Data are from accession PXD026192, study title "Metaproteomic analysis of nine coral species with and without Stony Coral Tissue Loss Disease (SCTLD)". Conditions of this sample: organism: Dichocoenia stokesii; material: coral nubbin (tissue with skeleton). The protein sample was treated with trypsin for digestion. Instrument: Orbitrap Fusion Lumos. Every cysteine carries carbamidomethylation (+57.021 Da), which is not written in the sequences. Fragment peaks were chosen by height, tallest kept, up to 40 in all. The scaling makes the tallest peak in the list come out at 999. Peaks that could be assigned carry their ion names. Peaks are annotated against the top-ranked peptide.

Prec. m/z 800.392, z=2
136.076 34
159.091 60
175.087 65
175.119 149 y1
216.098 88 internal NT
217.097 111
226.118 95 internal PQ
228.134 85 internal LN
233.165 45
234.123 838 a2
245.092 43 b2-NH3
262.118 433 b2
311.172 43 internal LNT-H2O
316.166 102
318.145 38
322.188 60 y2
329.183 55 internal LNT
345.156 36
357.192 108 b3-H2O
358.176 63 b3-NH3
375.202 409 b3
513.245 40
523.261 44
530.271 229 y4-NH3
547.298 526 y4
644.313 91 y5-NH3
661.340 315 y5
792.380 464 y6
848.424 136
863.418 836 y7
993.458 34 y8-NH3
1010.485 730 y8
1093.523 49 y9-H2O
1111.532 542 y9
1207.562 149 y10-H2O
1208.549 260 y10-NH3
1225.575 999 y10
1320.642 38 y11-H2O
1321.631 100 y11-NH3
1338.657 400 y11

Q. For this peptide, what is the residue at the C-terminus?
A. Arginine, i.e. R.

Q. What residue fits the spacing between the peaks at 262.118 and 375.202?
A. With a residue mass of 113.084, leucine or isoleucine (L/I) matches the gap of 113.084.

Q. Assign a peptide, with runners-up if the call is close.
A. NFLNTFAMNPQFR - confident, 99%

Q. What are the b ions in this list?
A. b2 and b3.

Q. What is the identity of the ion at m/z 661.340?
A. That peak, m/z 661.340, is y5: the last 5 residues (NPQFR), charge 1+.